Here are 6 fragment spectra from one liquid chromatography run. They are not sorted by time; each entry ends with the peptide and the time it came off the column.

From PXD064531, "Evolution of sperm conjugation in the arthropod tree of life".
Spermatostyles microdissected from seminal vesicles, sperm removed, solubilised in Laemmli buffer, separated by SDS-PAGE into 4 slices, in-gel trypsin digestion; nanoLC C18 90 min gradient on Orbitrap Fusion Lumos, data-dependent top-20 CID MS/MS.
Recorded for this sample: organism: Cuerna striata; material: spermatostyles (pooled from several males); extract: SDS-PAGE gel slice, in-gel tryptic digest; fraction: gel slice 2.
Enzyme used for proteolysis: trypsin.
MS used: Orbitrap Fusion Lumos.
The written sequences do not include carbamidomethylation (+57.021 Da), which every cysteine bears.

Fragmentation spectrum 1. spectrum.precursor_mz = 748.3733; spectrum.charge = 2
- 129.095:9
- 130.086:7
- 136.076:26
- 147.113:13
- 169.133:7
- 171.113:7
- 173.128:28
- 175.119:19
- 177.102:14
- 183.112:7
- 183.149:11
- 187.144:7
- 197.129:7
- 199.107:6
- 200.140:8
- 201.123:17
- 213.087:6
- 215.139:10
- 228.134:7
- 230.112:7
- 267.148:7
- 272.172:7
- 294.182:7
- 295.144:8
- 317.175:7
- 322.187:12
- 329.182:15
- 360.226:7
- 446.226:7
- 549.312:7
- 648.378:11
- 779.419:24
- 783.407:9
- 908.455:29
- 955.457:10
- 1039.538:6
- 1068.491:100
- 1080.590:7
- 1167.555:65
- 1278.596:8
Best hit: SLQVCEMVNIFR
Certainty: 99%
Peak annotations: 173.13 a2; 175.12 y1; 183.11 b2-H2O; 200.14 QV-CO internal; 201.12 b2; 228.13 QV internal; 322.19 y2; 329.18 b3; 446.23 y7-NH3^2; 549.31 y4; 648.38 y5; 779.42 y6; 908.46 y7; 1068.49 y8; 1167.56 y9; 1278.60 y10-NH3
Elution time: 98.4 minutes

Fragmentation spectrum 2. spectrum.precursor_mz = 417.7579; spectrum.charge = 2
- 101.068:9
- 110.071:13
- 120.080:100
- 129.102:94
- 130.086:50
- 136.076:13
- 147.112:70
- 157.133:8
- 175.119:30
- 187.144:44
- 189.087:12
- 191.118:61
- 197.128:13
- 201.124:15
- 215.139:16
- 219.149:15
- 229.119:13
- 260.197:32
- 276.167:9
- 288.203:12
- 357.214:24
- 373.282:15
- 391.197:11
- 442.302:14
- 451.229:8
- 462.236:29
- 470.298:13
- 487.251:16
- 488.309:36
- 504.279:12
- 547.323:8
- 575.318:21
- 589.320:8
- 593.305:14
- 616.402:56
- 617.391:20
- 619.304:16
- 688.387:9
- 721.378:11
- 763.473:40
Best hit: AFKDIIK
Certainty: 99%
Peak annotations: 120.08 Imm-F; 129.10 y1-H2O; 130.09 y1-NH3; 147.11 y1; 191.12 a2; 201.12 DI-CO internal; 229.12 DI internal; 260.20 y2; 357.21 KDI internal; 373.28 y3; 391.20 FKD internal; 462.24 b4; 470.30 y4-H2O; 488.31 y4; 504.28 FKDI internal; 547.32 a5; 575.32 b5; 616.40 y5; 763.47 y6
Elution time: 49.3 minutes

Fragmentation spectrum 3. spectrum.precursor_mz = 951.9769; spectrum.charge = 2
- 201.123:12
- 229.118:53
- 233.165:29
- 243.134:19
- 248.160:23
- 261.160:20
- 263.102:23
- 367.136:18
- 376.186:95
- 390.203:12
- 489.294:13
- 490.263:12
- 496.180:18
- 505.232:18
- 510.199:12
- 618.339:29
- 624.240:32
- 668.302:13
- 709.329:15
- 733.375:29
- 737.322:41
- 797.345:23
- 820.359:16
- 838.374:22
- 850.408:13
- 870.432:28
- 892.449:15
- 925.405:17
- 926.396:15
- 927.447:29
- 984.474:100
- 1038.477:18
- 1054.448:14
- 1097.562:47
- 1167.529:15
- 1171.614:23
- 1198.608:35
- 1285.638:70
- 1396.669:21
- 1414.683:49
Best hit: LDFLESTLGGHDEQLTK
Certainty: 99%
Peak annotations: 201.12 a2; 229.12 b2; 233.17 FL-CO internal; 243.13 LE internal; 248.16 y2; 261.16 FL internal; 263.10 DF internal; 367.14 GGHD internal; 376.19 b3; 390.20 FLE internal; 505.23 DFLE internal; 733.38 y6; 870.43 y7; 927.45 y8; 984.47 y9; 1097.56 y10; 1198.61 y11; 1285.64 y12; 1396.67 y13-H2O; 1414.68 y13
Elution time: 83.2 minutes

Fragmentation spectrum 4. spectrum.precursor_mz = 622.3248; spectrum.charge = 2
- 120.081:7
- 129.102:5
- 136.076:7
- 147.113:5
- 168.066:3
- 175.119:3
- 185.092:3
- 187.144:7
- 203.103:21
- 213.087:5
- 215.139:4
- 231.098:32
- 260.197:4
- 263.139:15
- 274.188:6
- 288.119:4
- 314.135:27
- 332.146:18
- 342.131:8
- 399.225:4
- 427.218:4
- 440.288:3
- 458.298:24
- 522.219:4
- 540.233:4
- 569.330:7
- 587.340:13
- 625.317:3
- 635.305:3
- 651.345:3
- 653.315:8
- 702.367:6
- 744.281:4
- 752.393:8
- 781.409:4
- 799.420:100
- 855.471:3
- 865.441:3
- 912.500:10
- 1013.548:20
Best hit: TETLPDEPTLK
Certainty: 99%
Peak annotations: 129.10 y1-H2O; 147.11 y1; 187.14 TL-CO internal; 203.10 a2; 213.09 b2-H2O; 215.14 TL internal; 231.10 b2; 260.20 y2; 314.14 b3-H2O; 332.15 b3; 342.13 PDE internal; 427.22 b4-H2O; 440.29 y4-H2O; 458.30 y4; 540.23 PDEPT internal; 569.33 y5-H2O; 587.34 y5; 653.32 PDEPTL internal; 702.37 y6; 781.41 y7-H2O; 799.42 y7; 912.50 y8; 1013.55 y9
Elution time: 59.9 minutes

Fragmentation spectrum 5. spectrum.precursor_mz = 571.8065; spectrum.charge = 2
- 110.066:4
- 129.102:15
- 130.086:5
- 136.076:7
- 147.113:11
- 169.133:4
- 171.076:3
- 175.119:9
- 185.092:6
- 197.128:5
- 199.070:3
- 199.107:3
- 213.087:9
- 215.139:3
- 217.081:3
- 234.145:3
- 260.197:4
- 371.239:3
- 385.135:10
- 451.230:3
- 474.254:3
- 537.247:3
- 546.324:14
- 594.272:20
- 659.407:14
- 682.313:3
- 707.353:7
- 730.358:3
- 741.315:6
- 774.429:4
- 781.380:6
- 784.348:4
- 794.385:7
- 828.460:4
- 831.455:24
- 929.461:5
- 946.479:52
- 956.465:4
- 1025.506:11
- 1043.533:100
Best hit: VPDGDIGTQLK
Certainty: 99%
Peak annotations: 129.10 y1-H2O; 130.09 y1-NH3; 147.11 y1; 169.13 a2; 185.09 PD-CO internal; 197.13 b2; 213.09 PD internal; 260.20 y2; 385.14 PDGD internal; 546.32 y5; 659.41 y6; 774.43 y7; 831.46 y8; 929.46 y9-NH3; 946.48 y9; 1043.53 y10
Elution time: 53.5 minutes

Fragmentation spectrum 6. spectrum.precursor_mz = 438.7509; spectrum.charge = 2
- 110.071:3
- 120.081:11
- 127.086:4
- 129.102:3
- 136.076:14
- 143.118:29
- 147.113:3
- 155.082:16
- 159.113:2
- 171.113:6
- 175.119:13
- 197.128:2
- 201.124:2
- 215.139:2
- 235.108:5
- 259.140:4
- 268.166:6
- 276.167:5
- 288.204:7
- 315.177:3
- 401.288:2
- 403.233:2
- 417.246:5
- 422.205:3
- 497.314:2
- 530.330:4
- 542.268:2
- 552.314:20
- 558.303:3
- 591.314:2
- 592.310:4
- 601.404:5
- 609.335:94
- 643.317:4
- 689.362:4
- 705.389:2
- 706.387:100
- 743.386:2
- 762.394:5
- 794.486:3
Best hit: GIPGLYTR
Certainty: 99%
Peak annotations: 127.09 PG-CO internal; 136.08 Imm-Y; 143.12 a2; 155.08 PG internal; 171.11 b2; 175.12 y1; 259.14 y2-NH3; 268.17 b3; 276.17 y2; 422.21 y3-NH3; 552.31 y4; 592.31 y5-NH3; 609.34 y5; 689.36 y6-NH3; 706.39 y6
Elution time: 60.9 minutes